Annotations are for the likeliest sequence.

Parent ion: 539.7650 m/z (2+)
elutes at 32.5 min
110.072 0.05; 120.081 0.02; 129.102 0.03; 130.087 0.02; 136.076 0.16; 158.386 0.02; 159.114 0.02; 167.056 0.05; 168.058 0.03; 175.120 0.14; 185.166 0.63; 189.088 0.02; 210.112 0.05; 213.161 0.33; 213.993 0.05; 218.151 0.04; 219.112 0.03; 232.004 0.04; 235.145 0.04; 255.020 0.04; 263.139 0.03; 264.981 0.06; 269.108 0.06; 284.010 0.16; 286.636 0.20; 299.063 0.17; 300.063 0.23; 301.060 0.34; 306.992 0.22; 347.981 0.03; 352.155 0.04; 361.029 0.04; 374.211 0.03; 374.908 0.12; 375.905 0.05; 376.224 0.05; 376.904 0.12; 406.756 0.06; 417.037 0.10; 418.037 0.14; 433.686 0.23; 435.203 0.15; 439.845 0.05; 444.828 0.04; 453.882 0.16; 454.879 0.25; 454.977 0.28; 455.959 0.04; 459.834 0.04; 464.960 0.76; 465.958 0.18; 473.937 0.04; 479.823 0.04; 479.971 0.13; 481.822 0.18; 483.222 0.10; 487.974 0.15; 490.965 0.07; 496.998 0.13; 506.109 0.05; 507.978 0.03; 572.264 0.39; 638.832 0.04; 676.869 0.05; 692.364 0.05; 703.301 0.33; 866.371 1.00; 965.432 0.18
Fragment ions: 175.12: y1 +R | 435.20: y3 +ME | 572.26: y4 +H | 286.64: y4++ | 703.30: y5 +M | 352.16: y5++ | 866.37: y6 +Y | 433.69: y6++ | 965.43: y7 +V | 483.22: y7++ | 213.16: b2 +IV | 376.22: b3 +Y | 185.17: a2 | 235.15: int. VY-CO | 263.14: int. VY | 269.11: int. MH | 110.07: imm(H) | 136.08: imm(Y)
Assignment: IVYMHMER, 0.99
Modified residues: none; Measured neutral mass: 1077.515 Da; Residues whose order the peaks leave open: M6-E7

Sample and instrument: In terms of species, the sample is from Homo sapiens. Digestion protease: trypsin. MS/MS fragmentation: HCD.